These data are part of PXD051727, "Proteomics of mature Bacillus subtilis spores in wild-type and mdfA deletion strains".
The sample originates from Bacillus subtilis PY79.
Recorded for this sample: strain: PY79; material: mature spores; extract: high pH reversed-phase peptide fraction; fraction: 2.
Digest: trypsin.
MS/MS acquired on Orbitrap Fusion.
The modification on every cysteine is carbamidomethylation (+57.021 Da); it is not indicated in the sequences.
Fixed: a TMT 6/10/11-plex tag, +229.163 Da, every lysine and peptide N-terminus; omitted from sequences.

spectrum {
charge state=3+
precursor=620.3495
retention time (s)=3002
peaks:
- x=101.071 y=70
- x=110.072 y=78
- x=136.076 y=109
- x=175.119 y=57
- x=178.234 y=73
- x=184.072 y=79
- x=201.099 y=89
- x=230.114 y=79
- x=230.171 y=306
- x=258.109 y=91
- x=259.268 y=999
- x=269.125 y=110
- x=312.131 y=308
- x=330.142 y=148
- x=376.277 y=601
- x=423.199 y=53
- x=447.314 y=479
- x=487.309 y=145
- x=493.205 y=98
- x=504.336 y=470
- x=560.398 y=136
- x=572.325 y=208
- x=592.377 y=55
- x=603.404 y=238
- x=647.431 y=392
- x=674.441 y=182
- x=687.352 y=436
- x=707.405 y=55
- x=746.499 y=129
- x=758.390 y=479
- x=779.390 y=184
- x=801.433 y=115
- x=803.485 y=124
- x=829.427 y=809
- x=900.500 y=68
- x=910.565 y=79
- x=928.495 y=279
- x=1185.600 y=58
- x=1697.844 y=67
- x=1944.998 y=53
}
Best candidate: LNDN(deam)AAVQEAVQK - 98%
Modified residues: deamidation on N4
Chemical formula: C74[13C]8H137N19[15N]2O27
Error: +3.5 ppm
Intensity explained: 55%
Cleavages seen: 10 of 12
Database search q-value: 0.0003
From protein: Foldase protein PrsA (prsA, P24327)
Taxon: Bacillus subtilis
Measured neutral mass: 1858.027 Da
Identified fragments: 376.277 y1, 504.336 y2, 603.404 y3, 674.441 y4, 803.485 y5, 572.325 b3, 687.352 b4, 758.390 b5, 829.427 b6, 928.495 b7, 1185.600 b9, 487.309 y2-17, 801.433 a6, 900.500 a7, 230.114 QE-28 internal, 258.109 QE internal, 101.071 imm. Q, 230.171 whole tag